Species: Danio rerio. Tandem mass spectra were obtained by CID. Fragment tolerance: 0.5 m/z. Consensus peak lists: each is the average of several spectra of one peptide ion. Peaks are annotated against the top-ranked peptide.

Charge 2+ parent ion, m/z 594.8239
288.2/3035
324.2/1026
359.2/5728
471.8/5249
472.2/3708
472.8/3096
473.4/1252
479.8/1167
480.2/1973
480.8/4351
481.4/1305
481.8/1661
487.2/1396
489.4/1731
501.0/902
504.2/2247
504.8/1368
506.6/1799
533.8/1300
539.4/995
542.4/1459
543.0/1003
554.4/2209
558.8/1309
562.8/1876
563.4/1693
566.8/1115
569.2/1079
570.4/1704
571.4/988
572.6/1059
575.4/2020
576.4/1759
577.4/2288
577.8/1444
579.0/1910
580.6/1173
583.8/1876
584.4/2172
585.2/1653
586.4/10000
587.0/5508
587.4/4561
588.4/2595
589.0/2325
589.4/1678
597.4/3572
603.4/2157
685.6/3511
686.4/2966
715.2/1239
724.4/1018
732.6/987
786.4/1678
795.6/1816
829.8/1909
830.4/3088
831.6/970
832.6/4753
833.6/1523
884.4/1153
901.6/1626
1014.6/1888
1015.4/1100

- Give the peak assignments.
  y2 +LR (288.2); y3 +A (359.2); y4 +I (472.2); y5 +N (586.4); y6 +V (685.6); y7 +M[Oxidation] (832.6); y8(2+) +Q (480.8); b4 (504.2); b5 +V (603.4); b7 +NI (830.4); b8 +A (901.6); b9 +L (1014.6); b4-NH3 (487.2); b8-NH3 (884.4); b7 13C (831.6); y7 13C (833.6); b9 13C (1015.4)

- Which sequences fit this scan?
  DLQM[Oxidation]VNIALR (prob. 0.99)

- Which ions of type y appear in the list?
  y2, y3, y4, y5, y6, y7 and y8.

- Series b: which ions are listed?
  b4, b5, b7, b8 and b9.